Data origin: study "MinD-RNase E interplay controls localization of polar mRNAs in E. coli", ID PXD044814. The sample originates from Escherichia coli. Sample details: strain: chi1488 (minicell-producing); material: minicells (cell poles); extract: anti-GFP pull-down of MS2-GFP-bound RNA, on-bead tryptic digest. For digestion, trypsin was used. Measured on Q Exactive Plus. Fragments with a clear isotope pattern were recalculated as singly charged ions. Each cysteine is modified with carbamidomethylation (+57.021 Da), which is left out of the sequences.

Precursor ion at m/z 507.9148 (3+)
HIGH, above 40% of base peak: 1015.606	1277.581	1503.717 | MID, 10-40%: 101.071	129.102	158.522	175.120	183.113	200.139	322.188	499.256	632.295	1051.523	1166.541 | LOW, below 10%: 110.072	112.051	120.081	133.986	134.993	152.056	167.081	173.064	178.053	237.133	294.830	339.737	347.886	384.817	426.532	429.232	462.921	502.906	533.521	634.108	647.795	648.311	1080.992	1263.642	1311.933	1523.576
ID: QVQDSFGKEAQER
Est. probability: 90%
Formula: C63H100N20O24 | Theoretical neutral mass: 1520.7219 Da | Precursor mass error: +0.4 ppm | Share of listed intensity explained: 31% | Bonds covered: 5 of 12 | Species: Escherichia coli | Neutral mass: 1520.723 Da | Residues whose order the peaks leave open: Q1-V2, S5-K8, E9-E12
Fragment ions: y11-NH3 1277.581 | y10 1166.541 | y5 632.295 | y9 1051.523 | a1 101.071 | y1 175.120 | a2 200.139 | immonium F 120.081 | y11²⁺ 647.795